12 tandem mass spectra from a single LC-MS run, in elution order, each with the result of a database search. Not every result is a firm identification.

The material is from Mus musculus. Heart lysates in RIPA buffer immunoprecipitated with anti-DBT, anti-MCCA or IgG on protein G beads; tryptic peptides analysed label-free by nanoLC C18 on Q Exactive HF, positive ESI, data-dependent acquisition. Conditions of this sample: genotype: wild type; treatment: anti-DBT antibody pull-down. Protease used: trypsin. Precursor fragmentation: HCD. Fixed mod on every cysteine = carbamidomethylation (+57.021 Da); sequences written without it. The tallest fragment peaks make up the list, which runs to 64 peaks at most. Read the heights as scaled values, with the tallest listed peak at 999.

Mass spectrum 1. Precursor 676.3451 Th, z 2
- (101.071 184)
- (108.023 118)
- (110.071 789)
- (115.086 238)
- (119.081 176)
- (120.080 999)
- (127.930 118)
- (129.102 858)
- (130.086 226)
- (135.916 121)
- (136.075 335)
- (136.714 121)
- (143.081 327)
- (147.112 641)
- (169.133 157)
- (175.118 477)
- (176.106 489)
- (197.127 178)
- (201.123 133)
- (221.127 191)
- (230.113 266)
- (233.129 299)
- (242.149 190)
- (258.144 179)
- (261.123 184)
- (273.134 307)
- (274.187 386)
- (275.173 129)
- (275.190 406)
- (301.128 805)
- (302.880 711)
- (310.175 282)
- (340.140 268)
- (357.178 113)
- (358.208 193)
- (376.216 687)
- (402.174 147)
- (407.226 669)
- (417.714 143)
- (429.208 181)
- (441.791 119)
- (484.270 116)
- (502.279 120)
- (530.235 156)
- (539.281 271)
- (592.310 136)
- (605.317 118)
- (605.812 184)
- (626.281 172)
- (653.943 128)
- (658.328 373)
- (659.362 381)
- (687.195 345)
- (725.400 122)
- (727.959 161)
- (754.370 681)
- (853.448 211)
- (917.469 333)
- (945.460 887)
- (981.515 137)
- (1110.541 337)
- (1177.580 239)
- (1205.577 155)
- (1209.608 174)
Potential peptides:
* AAVEQVPVEPYK with a sodium ion in place of a proton (+21.982 Da); the site is not settled, 90%
Neutral mass: 1350.676 Da
Annotated peaks:
* 101.071 = Imm-Q
* 115.086 = a2
* 129.102 = y1-18
* 130.086 = y1-17
* 136.075 = Imm-Y
* 143.081 = b2
* 147.112 = y1
* 242.149 = b3
* 310.175 = y2
* 357.178 = int VEQ
* 407.226 = y3
* 754.370 = y6
* 853.448 = y7
* 917.469 = a9
* 945.460 = b9
* 1110.541 = y9
* 1177.580 = a11
* 1205.577 = b11
* 1209.608 = y10

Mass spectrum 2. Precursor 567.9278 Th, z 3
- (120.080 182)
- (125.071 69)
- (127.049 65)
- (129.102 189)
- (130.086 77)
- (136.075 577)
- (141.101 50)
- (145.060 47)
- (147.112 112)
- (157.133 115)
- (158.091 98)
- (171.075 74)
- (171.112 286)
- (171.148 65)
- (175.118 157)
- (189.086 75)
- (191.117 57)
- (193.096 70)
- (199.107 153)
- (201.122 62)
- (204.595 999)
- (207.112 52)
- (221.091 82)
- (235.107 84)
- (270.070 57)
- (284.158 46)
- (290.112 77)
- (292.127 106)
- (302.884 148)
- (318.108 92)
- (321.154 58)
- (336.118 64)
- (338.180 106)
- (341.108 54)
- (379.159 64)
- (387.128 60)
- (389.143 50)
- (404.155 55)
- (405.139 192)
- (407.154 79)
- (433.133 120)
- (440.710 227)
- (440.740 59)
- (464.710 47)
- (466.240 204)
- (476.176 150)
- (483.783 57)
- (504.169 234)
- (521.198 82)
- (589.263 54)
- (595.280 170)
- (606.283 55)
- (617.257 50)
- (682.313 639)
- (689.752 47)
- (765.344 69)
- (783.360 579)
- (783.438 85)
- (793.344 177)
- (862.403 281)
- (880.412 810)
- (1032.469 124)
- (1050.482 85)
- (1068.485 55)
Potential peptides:
* NN(+0.98)GYAISTPTSEQYR, 98%
Chemical formula: C72H108N20O28
Neutral mass: 1700.762 Da
Annotated peaks:
* 136.075 = Imm-Y
* 158.091 = y1-17
* 171.075 = int ST-18
* 171.112 = int TP-28
* 175.118 = y1
* 189.086 = int ST
* 193.096 = int GY-28
* 199.107 = int TP
* 201.122 = int IS
* 207.112 = int YA-28
* 221.091 = int GY
* 235.107 = int YA
* 270.070 = b3-17
* 292.127 = int QY
* 321.154 = y2-17
* 336.118 = int N(+0.98)GY
* 338.180 = y2
* 407.154 = int N(+0.98)GYA
* 433.133 = b4-17
* 440.710 = y7(2+)
* 466.240 = y3
* 504.169 = b5-17
* 521.198 = b5
* 595.280 = y4
* 617.257 = b6-17
* 682.313 = y5
* 765.344 = y6-18
* 783.360 = y6
* 862.403 = y7-18
* 880.412 = y7
* 1050.482 = y9-18
* 1068.485 = y9

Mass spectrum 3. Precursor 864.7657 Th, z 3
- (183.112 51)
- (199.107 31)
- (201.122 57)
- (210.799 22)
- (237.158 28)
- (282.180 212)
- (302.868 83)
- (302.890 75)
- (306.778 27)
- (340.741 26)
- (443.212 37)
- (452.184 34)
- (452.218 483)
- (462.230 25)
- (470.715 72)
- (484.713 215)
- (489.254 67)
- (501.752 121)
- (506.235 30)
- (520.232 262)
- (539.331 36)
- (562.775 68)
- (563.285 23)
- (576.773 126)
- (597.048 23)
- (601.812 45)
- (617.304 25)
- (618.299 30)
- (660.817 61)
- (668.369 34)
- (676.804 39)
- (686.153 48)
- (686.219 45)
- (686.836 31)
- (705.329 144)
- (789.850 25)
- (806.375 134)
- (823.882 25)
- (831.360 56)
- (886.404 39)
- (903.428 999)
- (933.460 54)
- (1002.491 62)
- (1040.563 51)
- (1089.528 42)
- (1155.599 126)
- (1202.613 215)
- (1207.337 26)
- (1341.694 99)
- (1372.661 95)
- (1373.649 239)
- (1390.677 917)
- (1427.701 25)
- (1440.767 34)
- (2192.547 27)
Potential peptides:
* FSTHESAAHAIVSVN(+0.98)GTTIEGHVVK, 90%
Chemical formula: C113H178N32O38
Neutral mass: 2591.275 Da
Annotated peaks:
* 484.713 = b9(2+)
* 520.232 = b10(2+)
* 539.331 = y5
* 576.773 = b11(2+)
* 617.304 = b12-18(2+)
* 660.817 = b13-18(2+)
* 668.369 = y6
* 831.360 = b8
* 1040.563 = y10
* 1155.599 = y11
* 1341.694 = y13
* 1440.767 = y14

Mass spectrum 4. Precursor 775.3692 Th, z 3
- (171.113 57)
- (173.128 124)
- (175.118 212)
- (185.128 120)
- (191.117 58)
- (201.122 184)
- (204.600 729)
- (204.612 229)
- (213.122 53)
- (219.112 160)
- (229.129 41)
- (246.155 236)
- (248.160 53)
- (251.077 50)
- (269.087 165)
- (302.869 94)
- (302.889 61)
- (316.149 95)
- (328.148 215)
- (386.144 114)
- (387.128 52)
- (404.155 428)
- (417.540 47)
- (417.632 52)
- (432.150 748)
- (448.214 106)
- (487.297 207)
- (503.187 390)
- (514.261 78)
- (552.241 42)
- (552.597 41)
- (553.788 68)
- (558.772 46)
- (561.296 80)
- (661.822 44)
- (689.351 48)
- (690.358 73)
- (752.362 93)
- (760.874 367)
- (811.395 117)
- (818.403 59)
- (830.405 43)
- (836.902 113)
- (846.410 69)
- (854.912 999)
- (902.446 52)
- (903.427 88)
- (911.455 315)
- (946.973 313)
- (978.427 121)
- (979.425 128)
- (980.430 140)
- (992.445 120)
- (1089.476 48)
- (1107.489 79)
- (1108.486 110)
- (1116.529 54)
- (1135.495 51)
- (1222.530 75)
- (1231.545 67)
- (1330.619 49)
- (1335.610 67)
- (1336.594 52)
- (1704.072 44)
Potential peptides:
* N(-17.03)NGYAISTPTSEQYRGDGIAAR, 35%
* NN(-17.03)GYAISTPTSEQYRGDGIAAR, 35%
* something else, 30%
The site of the modification is ambiguous.
Neutral mass: 2323.086 Da
Annotated peaks (top candidate):
* 171.113 = int GI
* 173.128 = int IS-28
* 175.118 = y1
* 185.128 = int AI
* 201.122 = int IS
* 229.129 = y2-17
* 246.155 = y2
* 251.077 = b3-18
* 269.087 = b3
* 404.155 = a4
* 432.150 = b4
* 487.297 = y5
* 503.187 = b5
* 553.788 = y10(2+)
* 661.822 = y12(2+)
* 752.362 = y14-17(2+)
* 760.874 = y14(2+)
* 811.395 = y15(2+)
* 854.912 = y16(2+)
* 902.446 = y17-18(2+)
* 911.455 = y17(2+)
* 946.973 = y18(2+)
* 1089.476 = b11

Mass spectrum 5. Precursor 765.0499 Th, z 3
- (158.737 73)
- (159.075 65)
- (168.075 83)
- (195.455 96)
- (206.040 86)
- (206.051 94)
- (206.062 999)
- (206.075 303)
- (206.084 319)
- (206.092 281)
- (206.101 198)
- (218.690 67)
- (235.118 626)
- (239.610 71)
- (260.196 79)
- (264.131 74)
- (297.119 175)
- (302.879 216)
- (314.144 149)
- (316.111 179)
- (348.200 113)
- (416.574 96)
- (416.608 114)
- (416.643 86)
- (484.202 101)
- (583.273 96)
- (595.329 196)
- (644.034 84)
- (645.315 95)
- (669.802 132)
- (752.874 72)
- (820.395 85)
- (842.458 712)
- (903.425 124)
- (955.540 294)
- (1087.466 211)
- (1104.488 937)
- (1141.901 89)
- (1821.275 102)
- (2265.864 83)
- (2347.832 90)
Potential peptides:
* QGQIINPSEDPHLPQEEVLK + a sodium ion in place of a proton (+21.982 Da) (site open), 40%
* something else, 60%
Neutral mass: 2292.128 Da
Annotated peaks:
* 168.075 = b2-18
* 260.196 = y2
* 297.119 = b3-17
* 314.144 = b3
* 348.200 = int PHL
* 484.202 = int PQEE
* 583.273 = int PQEEV
* 595.329 = y10(2+)
* 669.802 = b12(2+)
* 820.395 = y14(2+)
* 842.458 = y7
* 903.425 = b16(2+)
* 955.540 = y8
* 1087.466 = b10-17
* 1104.488 = b10

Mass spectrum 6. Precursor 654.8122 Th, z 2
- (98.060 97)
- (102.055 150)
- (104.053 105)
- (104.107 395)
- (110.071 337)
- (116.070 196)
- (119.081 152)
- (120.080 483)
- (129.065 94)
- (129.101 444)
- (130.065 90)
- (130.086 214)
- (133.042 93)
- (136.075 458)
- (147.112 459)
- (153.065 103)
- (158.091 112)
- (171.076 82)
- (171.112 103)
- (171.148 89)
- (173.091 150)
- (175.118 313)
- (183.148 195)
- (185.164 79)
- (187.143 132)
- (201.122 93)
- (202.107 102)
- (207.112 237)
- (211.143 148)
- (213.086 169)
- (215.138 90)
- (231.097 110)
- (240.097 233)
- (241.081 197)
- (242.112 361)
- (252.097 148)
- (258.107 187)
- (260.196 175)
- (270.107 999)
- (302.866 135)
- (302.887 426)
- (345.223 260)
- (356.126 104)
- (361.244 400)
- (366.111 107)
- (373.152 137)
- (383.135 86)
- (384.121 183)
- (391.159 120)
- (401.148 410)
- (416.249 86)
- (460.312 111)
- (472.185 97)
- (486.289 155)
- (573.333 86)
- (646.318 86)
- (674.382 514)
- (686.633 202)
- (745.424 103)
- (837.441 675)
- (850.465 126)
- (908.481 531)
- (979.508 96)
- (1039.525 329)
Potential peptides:
* (+26.02)-ENMAYTVEGIR, 85%
* something else, 15%
Neutral mass: 1307.610 Da
Annotated peaks:
* 102.055 = Imm-E
* 104.053 = Imm-M
* 136.075 = Imm-Y
* 158.091 = y1-17
* 171.112 = int GI
* 175.118 = y1
* 201.122 = int TV
* 242.112 = a2
* 252.097 = b2-18
* 270.107 = b2
* 345.223 = y3
* 373.152 = a3
* 383.135 = b3-18
* 384.121 = b3-17
* 401.148 = b3
* 472.185 = b4
* 573.333 = y5
* 674.382 = y6
* 837.441 = y7
* 908.481 = y8
* 1039.525 = y9

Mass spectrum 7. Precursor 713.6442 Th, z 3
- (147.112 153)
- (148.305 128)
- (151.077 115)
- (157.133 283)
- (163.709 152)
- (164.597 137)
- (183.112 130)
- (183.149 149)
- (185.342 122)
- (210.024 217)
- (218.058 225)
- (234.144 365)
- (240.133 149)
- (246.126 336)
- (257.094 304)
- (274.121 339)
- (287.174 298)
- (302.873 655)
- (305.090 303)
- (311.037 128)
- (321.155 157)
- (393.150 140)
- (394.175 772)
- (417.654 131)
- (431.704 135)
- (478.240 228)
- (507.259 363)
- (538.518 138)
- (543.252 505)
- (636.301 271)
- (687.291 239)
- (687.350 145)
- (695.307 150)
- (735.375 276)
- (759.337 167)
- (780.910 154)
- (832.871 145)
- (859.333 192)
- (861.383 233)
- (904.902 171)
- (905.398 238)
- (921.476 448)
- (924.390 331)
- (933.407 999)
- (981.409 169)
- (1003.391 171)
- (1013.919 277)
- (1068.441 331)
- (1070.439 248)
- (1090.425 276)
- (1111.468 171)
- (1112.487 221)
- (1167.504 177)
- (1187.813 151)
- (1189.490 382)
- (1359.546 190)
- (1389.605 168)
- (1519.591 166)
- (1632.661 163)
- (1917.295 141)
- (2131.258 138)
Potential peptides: unidentified
Neutral mass: 2137.911 Da

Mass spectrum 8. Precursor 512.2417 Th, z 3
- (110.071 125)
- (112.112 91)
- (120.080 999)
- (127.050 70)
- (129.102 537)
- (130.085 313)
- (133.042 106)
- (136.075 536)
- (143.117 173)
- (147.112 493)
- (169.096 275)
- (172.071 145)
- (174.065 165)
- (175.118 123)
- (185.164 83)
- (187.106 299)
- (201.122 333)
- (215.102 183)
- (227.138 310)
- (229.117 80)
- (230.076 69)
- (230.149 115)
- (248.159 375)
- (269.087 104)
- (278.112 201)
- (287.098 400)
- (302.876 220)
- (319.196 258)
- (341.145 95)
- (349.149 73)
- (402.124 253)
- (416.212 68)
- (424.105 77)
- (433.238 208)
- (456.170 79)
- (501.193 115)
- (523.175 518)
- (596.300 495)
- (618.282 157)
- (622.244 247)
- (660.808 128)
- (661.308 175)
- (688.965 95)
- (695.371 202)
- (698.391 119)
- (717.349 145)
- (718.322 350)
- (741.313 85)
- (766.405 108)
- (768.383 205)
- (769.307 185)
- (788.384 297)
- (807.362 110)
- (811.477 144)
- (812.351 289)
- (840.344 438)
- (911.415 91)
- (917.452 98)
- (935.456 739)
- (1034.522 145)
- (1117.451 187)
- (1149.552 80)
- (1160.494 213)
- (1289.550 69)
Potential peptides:
* VDGNDVFAVYNATK with a sodium ion in place of a proton (+21.982 Da) (unlocalised), 90%
Neutral mass: 1533.703 Da
Annotated peaks:
* 120.080 = Imm-F
* 129.102 = y1-18
* 130.085 = y1-17
* 136.075 = Imm-Y
* 147.112 = y1
* 172.071 = int GN
* 187.106 = a2
* 215.102 = b2
* 230.149 = y2-18
* 248.159 = y2
* 278.112 = int YN
* 287.098 = int DGN
* 319.196 = y3
* 349.149 = int YNA
* 416.212 = y4-17
* 424.105 = int DGND(+21.98)
* 433.238 = y4
* 523.175 = b5
* 596.300 = y5
* 622.244 = b6
* 660.808 = y12(2+)
* 661.308 = y12(2+) isotope
* 695.371 = y6
* 718.322 = y13(2+)
* 741.313 = a7
* 766.405 = y7
* 769.307 = b7
* 812.351 = a8
* 840.344 = b8
* 1149.552 = y10

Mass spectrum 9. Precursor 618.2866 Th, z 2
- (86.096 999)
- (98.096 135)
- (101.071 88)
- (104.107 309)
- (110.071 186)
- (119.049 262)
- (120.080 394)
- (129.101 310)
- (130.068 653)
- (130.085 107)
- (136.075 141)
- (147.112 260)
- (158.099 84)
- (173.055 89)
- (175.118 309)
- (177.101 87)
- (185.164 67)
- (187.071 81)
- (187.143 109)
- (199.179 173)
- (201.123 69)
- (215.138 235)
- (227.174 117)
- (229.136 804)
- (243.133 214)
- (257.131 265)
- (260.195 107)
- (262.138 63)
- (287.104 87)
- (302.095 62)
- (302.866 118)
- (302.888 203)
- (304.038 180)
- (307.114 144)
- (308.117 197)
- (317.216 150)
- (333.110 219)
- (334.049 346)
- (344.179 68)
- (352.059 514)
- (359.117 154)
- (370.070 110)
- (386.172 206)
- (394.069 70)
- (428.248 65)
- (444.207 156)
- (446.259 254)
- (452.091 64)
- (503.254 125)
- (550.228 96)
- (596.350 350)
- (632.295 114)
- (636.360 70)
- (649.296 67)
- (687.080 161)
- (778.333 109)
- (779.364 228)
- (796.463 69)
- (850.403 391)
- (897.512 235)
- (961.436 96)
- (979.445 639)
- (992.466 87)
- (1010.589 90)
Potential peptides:
* (+26.02)-VMEAFEQAER, 75%
* something else, 25%
Neutral mass: 1234.559 Da
Annotated peaks:
* 98.096 = a1
* 101.071 = Imm-Q
* 120.080 = Imm-F
* 175.118 = y1
* 229.136 = a2
* 257.131 = b2
* 386.172 = b3
* 503.254 = y4
* 632.295 = y5
* 779.364 = y6
* 850.403 = y7
* 961.436 = y8-18
* 979.445 = y8

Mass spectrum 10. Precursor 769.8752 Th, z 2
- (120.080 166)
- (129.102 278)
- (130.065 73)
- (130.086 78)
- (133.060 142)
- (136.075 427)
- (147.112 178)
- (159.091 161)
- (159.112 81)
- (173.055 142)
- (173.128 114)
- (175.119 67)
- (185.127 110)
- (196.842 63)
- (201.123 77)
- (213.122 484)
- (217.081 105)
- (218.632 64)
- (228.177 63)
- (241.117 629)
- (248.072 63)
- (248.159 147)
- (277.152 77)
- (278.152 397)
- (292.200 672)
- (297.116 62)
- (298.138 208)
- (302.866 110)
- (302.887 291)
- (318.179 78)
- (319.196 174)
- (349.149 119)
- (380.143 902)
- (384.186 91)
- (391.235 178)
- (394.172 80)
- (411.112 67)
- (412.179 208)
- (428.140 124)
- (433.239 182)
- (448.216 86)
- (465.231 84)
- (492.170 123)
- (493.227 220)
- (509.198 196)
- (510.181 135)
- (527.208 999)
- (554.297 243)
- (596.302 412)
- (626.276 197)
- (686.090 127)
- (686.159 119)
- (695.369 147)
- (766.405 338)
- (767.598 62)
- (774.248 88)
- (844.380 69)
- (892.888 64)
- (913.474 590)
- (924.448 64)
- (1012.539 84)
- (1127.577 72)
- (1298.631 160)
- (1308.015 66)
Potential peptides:
* (+26.02)-VDGNDVFAVYNATK, 75%
* something else, 25%
Neutral mass: 1537.736 Da
Annotated peaks:
* 120.080 = Imm-F
* 129.102 = y1-18
* 130.086 = y1-17
* 136.075 = Imm-Y
* 147.112 = y1
* 173.055 = int DG
* 213.122 = a2
* 241.117 = b2
* 248.159 = y2
* 298.138 = b3
* 318.179 = int VFA
* 319.196 = y3
* 349.149 = int YNA
* 384.186 = a4
* 394.172 = b4-18
* 412.179 = b4
* 433.239 = y4
* 448.216 = int AVYN
* 509.198 = b5-18
* 510.181 = b5-17
* 527.208 = b5
* 596.302 = y5
* 626.276 = b6
* 695.369 = y6
* 766.405 = y7
* 844.380 = b8
* 913.474 = y8
* 1012.539 = y9
* 1127.577 = y10
* 1298.631 = y12

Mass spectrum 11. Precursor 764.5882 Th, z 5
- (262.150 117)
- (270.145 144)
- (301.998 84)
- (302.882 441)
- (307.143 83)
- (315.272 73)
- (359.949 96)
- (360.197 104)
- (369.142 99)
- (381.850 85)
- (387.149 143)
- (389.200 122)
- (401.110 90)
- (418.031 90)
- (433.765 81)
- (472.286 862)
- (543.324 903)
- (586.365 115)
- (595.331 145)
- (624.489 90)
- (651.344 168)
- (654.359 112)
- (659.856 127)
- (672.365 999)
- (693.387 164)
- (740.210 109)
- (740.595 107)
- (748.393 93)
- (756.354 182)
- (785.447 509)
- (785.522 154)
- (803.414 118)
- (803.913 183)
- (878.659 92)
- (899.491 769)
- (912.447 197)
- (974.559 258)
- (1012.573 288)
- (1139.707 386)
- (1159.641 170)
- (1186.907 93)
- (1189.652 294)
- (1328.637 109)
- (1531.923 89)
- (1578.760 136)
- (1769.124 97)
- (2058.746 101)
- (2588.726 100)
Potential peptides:
* LLISHEAPLTGGFASEISSTVQEECFLNLEAPISR selected as M+3, 90%
Chemical formula: C168H267N43O56S
Neutral mass: 3817.905 Da (M+3 peak)
Annotated peaks:
* 262.150 = y2
* 369.142 = int QEE-18
* 387.149 = int QEE
* 389.200 = int ISST
* 472.286 = y4
* 543.324 = y5
* 595.331 = b12(2+)
* 654.359 = y6-18
* 659.856 = b13-18(2+)
* 672.365 = y6
* 693.387 = b6
* 785.447 = y7
* 803.414 = b16-18(2+)
* 803.913 = b16-18(2+) isotope
* 899.491 = y8
* 974.559 = b9
* 1012.573 = y9
* 1159.641 = y10
* 1189.652 = b12

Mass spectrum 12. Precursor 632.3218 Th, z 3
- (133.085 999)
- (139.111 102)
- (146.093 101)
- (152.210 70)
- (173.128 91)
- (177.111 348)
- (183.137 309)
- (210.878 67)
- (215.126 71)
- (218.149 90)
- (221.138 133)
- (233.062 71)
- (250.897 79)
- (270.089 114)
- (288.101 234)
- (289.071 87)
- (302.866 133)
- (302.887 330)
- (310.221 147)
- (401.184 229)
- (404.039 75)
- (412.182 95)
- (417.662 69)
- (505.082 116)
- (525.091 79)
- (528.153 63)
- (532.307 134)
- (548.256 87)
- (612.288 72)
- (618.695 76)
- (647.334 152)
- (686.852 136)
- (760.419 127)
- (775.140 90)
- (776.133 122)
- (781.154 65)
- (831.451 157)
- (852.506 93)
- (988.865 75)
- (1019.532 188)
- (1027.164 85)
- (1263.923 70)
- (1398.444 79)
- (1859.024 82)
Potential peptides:
* (+42.01)-MNLFQSITSALDNSLAK, 85%
* something else, 15%
Chemical formula: C82H135N21O28S
Neutral mass: 1893.944 Da
Annotated peaks:
* 218.149 = y2
* 270.089 = b2-18
* 288.101 = b2
* 401.184 = b3
* 532.307 = y5
* 548.256 = b4
* 647.334 = y6
* 760.419 = y7
* 831.451 = y8
* 1019.532 = y10